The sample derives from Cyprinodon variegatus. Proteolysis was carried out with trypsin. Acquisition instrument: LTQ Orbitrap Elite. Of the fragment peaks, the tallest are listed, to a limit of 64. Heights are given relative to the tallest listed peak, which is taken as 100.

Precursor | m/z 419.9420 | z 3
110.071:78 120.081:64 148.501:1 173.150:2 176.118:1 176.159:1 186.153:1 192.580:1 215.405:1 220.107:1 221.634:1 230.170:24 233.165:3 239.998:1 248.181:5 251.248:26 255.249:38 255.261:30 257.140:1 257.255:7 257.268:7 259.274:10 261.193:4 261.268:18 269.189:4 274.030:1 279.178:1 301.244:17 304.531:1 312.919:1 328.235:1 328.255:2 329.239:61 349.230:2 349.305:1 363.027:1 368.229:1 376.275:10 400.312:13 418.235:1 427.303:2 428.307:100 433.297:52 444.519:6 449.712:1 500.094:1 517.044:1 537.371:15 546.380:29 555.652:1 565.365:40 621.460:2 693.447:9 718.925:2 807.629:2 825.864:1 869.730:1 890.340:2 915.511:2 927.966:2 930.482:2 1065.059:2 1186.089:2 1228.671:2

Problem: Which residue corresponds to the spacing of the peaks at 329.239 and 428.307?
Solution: Gap of 99.068 observed, consistent with residue mass 99.068 for valine (V).

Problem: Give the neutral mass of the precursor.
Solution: The m/z less the proton mass (1.00728), all multiplied by 3, is 1256.804 Da.

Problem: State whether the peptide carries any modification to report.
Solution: Yes. On the peptide: a TMT 6/10/11-plex tag on the N-terminus and a TMT 6/10/11-plex tag on K7.

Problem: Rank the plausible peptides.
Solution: [+229.1629]-VVHFLGK[+229.1629]
Estimated confidence: 99%

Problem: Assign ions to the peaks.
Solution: 376.275 is y1 | 433.297 is y2 | 546.380 is y3 | 693.447 is y4 | 329.239 is b1 | 428.307 is b2 | 565.365 is b3 | 301.244 is a1 | 400.312 is a2 | 537.371 is a3 | 110.071 is Imm-H | 120.081 is Imm-F | 230.170 is cleaved tag

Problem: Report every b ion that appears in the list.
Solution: b1, b2 and b3.

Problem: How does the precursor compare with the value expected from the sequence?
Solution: Calculated m/z: 419.9410; error: +2.5 ppm.